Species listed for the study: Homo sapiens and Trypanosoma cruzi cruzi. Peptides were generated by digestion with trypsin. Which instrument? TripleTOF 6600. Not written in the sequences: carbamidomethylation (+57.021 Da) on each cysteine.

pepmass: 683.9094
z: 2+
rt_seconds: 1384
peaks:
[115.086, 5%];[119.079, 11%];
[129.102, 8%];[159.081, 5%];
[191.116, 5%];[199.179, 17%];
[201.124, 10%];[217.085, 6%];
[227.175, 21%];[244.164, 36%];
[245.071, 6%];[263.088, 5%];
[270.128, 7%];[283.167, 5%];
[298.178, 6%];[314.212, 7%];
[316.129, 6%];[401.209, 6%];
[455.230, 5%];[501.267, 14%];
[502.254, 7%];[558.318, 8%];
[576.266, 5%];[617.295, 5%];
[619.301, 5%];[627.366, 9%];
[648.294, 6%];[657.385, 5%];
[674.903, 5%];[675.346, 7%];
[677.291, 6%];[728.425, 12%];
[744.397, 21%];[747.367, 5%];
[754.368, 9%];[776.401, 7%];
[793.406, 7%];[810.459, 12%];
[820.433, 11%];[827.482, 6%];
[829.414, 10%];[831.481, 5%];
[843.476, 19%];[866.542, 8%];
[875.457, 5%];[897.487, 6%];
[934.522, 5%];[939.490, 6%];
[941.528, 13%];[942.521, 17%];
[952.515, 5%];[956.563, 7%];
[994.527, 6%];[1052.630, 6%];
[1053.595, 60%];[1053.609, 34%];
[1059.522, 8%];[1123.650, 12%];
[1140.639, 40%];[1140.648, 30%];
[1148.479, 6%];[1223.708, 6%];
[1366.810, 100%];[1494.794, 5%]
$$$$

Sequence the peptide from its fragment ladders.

Converting the precursor at m/z 683.9094 (2+) to neutral mass gives 1365.804 Da.

y series, C-terminal end first, starting from the mass of water plus a proton (19.018):
y2 244.164: +225.146 = a gap, perhaps K + P
y(n) 744.397: +500.233 = a gap, left open
y(n) 843.476: +99.079 = V
y(n) 956.563: +113.087 = L/I
y(n) 1053.609: +97.046 = P
y(n) 1140.639: +87.030 = S
Intact peptide (MH+) less the final y ion: 226.17 = tentatively L/I + L/I

b series, read from the N-terminus, starting from a proton (1.007):
b2 227.175: +226.168 = tentatively L/I + L/I
b3 314.212: +87.037 = S
b(n) 866.542: +552.330 = a gap, left open
b(n) 1052.630: +186.088 = W
b(n) 1123.650: +71.020 = A
Going from the last b ion to the whole peptide (MH+ minus water): 225.15 = a gap, perhaps K + P

Across the two ladders, b 866.542 to the complement of y 744.397: 243.12 = a gap, perhaps D + K, or G + W, or R + S

Reading, N- to C-terminus: <226.168>SPLV<243.12>WA<225.146> (unresolved stretches are given as masses). L = Leu or Ile.

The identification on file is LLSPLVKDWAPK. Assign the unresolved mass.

- LL: calculated 226.168, observed 226.168
- KD: calculated 243.122, observed 243.12
- PK: calculated 225.148, observed 225.146
Whole peptide: calculated 1365.802 Da, measured 1365.804.

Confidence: very strong
Interpreted peaks: y1-H2O 129.102 | a2 199.179 | b2 227.175 | y2 244.164 | y3-NH3 298.178 | b3 314.212 | y11++ 627.366 | p-H2O++ 674.903 | y6 744.397 | y7 843.476 | b8 866.542 | y8 956.563 | b9 1052.630 | y9 1053.609 | b10 1123.650 | y10 1140.639 | p 1366.810